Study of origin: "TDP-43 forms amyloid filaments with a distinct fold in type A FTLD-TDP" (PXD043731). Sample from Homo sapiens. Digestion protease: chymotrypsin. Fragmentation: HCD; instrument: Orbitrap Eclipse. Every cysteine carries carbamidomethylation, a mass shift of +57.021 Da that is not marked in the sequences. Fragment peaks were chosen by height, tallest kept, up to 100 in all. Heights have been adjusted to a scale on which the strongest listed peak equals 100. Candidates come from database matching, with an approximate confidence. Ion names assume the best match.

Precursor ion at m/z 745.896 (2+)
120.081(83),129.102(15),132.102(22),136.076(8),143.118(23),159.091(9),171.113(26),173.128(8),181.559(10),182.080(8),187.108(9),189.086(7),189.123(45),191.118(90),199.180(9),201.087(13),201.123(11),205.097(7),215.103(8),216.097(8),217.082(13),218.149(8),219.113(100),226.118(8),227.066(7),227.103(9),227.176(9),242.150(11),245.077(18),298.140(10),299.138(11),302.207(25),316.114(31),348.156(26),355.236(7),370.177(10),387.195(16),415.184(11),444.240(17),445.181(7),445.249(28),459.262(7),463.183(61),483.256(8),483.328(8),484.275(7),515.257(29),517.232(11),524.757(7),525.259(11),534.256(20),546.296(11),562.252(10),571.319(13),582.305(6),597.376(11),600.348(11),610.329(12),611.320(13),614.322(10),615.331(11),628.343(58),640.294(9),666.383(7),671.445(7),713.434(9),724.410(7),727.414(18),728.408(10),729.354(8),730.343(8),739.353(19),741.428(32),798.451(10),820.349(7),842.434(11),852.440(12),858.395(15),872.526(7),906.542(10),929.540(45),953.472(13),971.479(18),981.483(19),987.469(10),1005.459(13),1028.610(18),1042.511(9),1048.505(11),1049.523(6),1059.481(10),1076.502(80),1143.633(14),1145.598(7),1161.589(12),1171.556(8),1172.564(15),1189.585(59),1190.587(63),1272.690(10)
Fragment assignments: 132.102 (y1), 189.123 (y2), 302.207 (y3), 671.445 (y7), 872.526 (y9), 929.540 (y10), 1028.610 (y11), 1143.633 (y12), 1272.690 (y13), 219.113 (b2), 348.156 (b3), 463.183 (b4), 562.252 (b5), 820.349 (b8), 1005.459 (b10), 1076.502 (b11), 1189.585 (b12), 171.113 (y2-H2O), 1059.481 (b11-NH3), 1172.564 (b12-NH3), 191.118 (a2), 534.256 (a5), 1048.505 (a11), 1161.589 (a12), 187.108 (internal DV-CO), 199.180 (internal II-CO), 201.087 (internal AE), 215.103 (internal DV), 217.082 (internal ED-CO), 227.066 (internal ED-H2O), 227.176 (internal II), 242.150 (internal GAI), 245.077 (internal ED), 316.114 (internal AED), 355.236 (internal GAII), 415.184 (internal AEDV), 120.081 (imm. F), 1190.587 (b12 M+1)
Match: FAEDVGSNKGAIIGL
Confidence in the match: 99%
Competing matches: -
Monoisotopic mass: 1489.7777 Da
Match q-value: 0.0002
Protein's organism: Homo sapiens